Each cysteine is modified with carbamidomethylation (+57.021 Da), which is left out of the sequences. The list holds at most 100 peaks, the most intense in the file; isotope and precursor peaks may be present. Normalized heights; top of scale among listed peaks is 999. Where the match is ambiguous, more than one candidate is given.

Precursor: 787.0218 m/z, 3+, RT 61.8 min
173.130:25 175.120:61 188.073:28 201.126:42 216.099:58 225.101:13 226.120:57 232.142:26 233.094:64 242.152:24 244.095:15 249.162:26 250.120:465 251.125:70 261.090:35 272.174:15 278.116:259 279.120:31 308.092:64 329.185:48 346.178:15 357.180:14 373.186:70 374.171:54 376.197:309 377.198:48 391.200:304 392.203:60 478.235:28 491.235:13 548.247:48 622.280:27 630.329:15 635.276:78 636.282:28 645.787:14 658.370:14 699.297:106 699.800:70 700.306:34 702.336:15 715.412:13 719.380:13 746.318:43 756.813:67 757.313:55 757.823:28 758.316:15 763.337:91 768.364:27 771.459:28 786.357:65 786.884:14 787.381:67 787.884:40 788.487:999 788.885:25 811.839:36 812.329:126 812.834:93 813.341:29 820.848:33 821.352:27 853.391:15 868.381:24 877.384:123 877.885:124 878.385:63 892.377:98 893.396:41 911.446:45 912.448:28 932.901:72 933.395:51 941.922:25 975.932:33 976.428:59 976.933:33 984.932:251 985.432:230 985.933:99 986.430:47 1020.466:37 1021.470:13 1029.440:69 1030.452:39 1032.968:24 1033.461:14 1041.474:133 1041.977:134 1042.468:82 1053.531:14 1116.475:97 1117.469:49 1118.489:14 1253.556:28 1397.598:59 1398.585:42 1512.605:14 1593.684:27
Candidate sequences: {"NYLSQLQDGSHSHEQSGDGSGR": 0.99}
PTMs: none; Monoisotopic mass: 2358.0221 Da; Matched intensity: 70%; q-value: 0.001; Taxon: Ixodes scapularis; Neutral mass: 2358.044 Da; Termini: one end was not made by the enzyme
Matched peaks: internal LS-CO (173.130) | y1 (175.120) | internal LS (201.126) | internal SQ (216.099) | internal SH (225.101) | y2 (232.142) | internal QL (242.152) | internal QD (244.095) | a2 (250.120) | a2 iso1 (251.125) | b2-NH3 (261.090) | b2 (278.116) | b2 iso1 (279.120) | internal LSQ (329.185) | internal LQD (357.180) | b3-H2O (373.186) | b3-NH3 (374.171) | y4 (376.197) | y4 iso1 (377.198) | b3 (391.200) | b3 iso1 (392.203) | b4 (478.235) | y6 (548.247) | y7 (635.276) | y7 iso1 (636.282) | y14^2 (699.297) | y14^2 iso1 (699.800) | y14^2 iso2 (700.306) | b6 (719.380) | y8-NH3 (746.318) | y15^2 (756.813) | y15^2 iso1 (757.313) | y8 (763.337) | y16-H2O^2 (811.839) | y16-NH3^2 (812.329) | y16-NH3^2 iso1 (812.834) | y16-NH3^2 iso2 (813.341) | y16^2 (820.848) | y16^2 iso1 (821.352) | y17-H2O^2 (868.381) | y17^2 (877.384) | y17^2 iso1 (877.885) | y17^2 iso2 (878.385) | y9 (892.377) | y18-NH3^2 (932.901) | y18-NH3^2 iso1 (933.395) | y19-H2O^2 (975.932) | y19-NH3^2 (976.428) | y19-NH3^2 iso1 (976.933) | y19^2 (984.932) | y19^2 iso1 (985.432) | y19^2 iso2 (985.933) | y19^2 iso3 (986.430) | y10 (1029.440) | y10 iso1 (1030.452) | y20-NH3^2 (1032.968) | y20-NH3^2 iso1 (1033.461) | y20^2 (1041.474) | y20^2 iso1 (1041.977) | y11 (1116.475) | y11 iso1 (1117.469) | y14 (1397.598) | y15 (1512.605)

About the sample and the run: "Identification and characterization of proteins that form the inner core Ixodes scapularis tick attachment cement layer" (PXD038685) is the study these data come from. Species listed for the study: Ixodes scapularis and Oryctolagus cuniculus. Sample details: extract: urea protein extract, trypsin digest. The digestion used trypsin. Instrument used: Q Exactive HF.